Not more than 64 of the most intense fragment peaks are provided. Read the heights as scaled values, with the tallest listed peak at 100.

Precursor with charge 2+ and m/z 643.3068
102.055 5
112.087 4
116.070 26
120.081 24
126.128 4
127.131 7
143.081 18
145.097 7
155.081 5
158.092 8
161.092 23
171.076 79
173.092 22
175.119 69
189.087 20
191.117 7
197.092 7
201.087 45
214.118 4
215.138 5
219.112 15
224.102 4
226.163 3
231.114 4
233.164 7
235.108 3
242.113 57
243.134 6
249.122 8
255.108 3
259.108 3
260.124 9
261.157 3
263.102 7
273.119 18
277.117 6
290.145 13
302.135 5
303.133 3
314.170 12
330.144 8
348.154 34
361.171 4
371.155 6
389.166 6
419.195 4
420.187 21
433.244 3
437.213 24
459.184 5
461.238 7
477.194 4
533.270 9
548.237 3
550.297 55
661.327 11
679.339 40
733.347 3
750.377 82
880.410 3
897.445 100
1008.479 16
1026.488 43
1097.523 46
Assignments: 102.055 is imm(E); 112.087 is imm(R-17); 120.081 is imm(F); 145.097 is internal TA-28; 155.081 is internal TA-18; 158.092 is y1-17; 161.092 is a2; 171.076 is b2-18; 173.092 is internal TA; 175.119 is y1; 189.087 is b2; 191.117 is internal FA-28; 201.087 is internal AE; 215.138 is internal EL-28; 219.112 is internal FA; 233.164 is internal LF-28; 235.108 is internal FD-28; 242.113 is b3-18; 243.134 is internal EL; 249.122 is internal EF-28; 259.108 is internal EF-18; 260.124 is b3; 261.157 is internal LF; 263.102 is internal FD; 273.119 is y2-17; 277.117 is internal EF; 290.145 is y2; 302.135 is internal TAE; 314.170 is internal AEL; 330.144 is internal AEF-18; 348.154 is internal AEF; 361.171 is a4; 371.155 is b4-18; 389.166 is b4; 419.195 is internal AEFA; 420.187 is y3-17; 437.213 is y3; 461.238 is internal FAEL; 477.194 is internal EFAE; 533.270 is y4-17; 550.297 is y4; 661.327 is y5-18; 679.339 is y5; 733.347 is y6-17; 750.377 is y6; 880.410 is y7-17; 897.445 is y7; 1008.479 is y8-18; 1026.488 is y8; 1097.523 is y9
Leading candidate: STAEFAELFDR (99%)
Modified residues: none
Formula: C57H84N14O20
Monoisotopic mass: 1284.5986 Da
Error: +0.3 ppm
Explained intensity: 92%
Cleavages seen: 9 of 10
Taxon: Actinosynnema pretiosum
Stretches of unproven order: S1-T2

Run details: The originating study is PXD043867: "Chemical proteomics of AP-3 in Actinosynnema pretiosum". Origin (species): Actinosynnema pretiosum. Sample details: strain: ATCC 31280; material: mycelium cell lysate; genotype: wild type; extract: photoaffinity probe pull-down, streptavidin enrichment; tmt mix: dead-YNE control probe (126) and QG-YNE AP-3 probe (127). The peptides come from proteins digested with trypsin. For these measurements the instrument was Orbitrap Fusion Lumos and fragmentation was done by HCD.